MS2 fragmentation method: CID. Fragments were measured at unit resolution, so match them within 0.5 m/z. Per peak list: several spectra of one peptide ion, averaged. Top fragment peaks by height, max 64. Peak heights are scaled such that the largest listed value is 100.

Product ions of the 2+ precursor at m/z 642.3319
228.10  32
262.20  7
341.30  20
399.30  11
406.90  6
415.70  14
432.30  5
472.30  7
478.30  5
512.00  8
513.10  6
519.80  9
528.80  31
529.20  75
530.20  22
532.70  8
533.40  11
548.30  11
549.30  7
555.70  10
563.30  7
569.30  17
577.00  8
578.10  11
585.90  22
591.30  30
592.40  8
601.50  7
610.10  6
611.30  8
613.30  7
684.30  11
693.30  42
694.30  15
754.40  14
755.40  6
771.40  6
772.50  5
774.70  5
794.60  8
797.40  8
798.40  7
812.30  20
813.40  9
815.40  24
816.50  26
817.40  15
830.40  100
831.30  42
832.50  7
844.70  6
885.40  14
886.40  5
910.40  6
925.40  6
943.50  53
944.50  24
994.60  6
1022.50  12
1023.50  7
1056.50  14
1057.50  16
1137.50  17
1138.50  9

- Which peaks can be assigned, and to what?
  830.40 y(6), 529.20 y(8)^2+, 943.50 y(7), 831.30 y(6) isotope, 693.30 y(5), 228.10 b(2), 591.30 b(5), 944.50 y(7) isotope, 530.20 y(4), 585.90 y(9)^2+, 341.30 b(3), 812.30 y(6)-18, 569.30 b(9)^2+, 1137.50 b(9), 694.30 y(5) isotope, 885.40 b(7), 754.40 b(6), 415.70 y(6)^2+, 1056.50 y(8), 1022.50 b(8), 399.30 y(3), 813.40 y(6)-18 isotope, 1138.50 b(9) isotope, 592.40 b(5) isotope, 472.30 y(7)^2+, 563.30 a(5), 1023.50 b(8) isotope, 262.20 y(2), 994.60 a(8), 925.40 y(7)-18, 755.40 b(6) isotope, 886.40 b(7) isotope

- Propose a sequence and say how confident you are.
  LNIIHYMHDK
Posterior probability: 99%

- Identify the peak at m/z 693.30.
  The peak at m/z 693.30 belongs to y(5), i.e. the last 5 residues (YMHDK), charge 1+.

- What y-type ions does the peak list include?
  y2, y3, y4, y5, y6, y7, y8 and y9.